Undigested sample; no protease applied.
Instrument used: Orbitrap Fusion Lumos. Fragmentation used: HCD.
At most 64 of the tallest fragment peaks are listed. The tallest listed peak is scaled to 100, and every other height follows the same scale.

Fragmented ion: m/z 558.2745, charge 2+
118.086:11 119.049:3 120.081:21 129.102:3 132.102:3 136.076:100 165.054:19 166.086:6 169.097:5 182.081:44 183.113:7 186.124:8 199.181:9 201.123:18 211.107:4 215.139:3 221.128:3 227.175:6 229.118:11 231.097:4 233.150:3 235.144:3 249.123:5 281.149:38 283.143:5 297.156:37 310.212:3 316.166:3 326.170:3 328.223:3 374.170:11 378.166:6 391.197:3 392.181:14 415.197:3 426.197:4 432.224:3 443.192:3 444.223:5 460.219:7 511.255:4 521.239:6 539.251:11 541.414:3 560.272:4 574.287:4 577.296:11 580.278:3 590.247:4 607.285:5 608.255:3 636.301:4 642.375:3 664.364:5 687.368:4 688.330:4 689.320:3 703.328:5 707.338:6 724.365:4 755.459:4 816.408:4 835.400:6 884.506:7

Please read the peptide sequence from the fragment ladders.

A neutral mass of 1114.534 Da follows from the precursor at m/z 558.2745 with charge 2+.

y series, C-terminal end first, starting from the mass of water plus a proton (19.018):
y1 118.086: +99.068 = V
y2 281.149: +163.063 = Y
y ion 577.296: +296.147 = a stretch of undetermined residues
y ion 724.365: +147.069 = F
Last y ion to MH+: 391.18 = a stretch of undetermined residues

Reading the b ions from the N-terminus, with a proton (1.007) as the start:
b2 229.118: +228.111 = a gap that may be D + L/I, or E + V, or M + P (this step gives no order)
b3 392.181: +163.063 = Y
b4 539.251: +147.070 = F
b5 636.301: +97.050 = P
b6 707.338: +71.037 = A
b7 835.400: +128.062 = Q
MH+ less water exceeds the last b ion by 262.13, corresponding to a gap that may be V + Y (this step gives no order)

These steps get as far as {228.111}YFPAQYV, leaving the gaps open.

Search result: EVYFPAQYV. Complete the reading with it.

- EV: calculated 228.111, observed 228.111
Whole peptide: calculated 1114.534 Da, measured 1114.534.

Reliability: 99%
Fragment annotation:
118.086,y1
281.149,y2
577.296,y5
724.365,y6
229.118,b2
392.181,b3
539.251,b4
636.301,b5
707.338,b6
835.400,b7
391.197,y3-H2O
560.272,y5-NH3
211.107,b2-H2O
374.170,b3-H2O
521.239,b4-H2O
201.123,a2
511.255,a4
169.097,internal PA
297.156,internal PAQ
316.166,internal FPA
444.223,internal FPAQ
460.219,internal PAQY
120.081,Imm-F
136.076,Imm-Y